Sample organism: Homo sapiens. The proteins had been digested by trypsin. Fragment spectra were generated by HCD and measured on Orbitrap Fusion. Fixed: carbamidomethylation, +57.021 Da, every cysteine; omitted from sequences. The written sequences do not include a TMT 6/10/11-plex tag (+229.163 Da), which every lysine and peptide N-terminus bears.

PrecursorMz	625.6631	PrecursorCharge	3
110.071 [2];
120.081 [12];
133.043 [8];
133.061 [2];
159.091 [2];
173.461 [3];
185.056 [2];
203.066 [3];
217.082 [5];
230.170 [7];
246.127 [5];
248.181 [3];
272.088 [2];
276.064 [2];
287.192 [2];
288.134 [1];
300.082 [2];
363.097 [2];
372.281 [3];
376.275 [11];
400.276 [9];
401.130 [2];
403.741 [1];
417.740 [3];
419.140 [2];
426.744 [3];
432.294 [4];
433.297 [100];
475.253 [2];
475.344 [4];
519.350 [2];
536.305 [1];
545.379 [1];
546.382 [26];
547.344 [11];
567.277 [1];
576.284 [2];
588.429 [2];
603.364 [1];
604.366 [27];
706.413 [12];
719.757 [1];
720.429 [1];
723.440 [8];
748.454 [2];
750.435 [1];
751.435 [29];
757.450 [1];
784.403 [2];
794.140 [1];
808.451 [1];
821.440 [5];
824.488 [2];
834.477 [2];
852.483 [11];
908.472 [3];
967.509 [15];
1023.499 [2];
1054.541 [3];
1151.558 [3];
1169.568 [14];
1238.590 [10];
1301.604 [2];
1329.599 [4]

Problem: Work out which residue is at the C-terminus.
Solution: Lysine, written K.

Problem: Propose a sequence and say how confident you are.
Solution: GIFGFTDSDCIGK - firm

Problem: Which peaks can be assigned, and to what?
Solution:
120.08,immonium F
133.04,immonium C(cam)
185.06,DS-H2O internal
203.07,DS internal
217.08,TD internal
230.17,cleaved tag
276.06,DC internal
287.19,b1
363.10,SDC internal
372.28,a2
376.28,y1
400.28,b2
419.14,TDSD internal
433.30,y2
519.35,a3
546.38,y3
547.34,b3
604.37,b4
706.41,y4
723.44,a5
751.44,b5
821.44,y5
824.49,a6
834.48,b6-H2O
852.48,b6
908.47,y6
967.51,b7
1023.50,y7
1054.54,b8
1151.56,b9-H2O
1169.57,b9
1301.60,a10
1329.60,b10

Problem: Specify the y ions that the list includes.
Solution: y1, y2, y3, y4, y5, y6 and y7.

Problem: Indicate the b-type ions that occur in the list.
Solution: b1, b2, b3, b4, b5, b6, b7, b8, b9 and b10.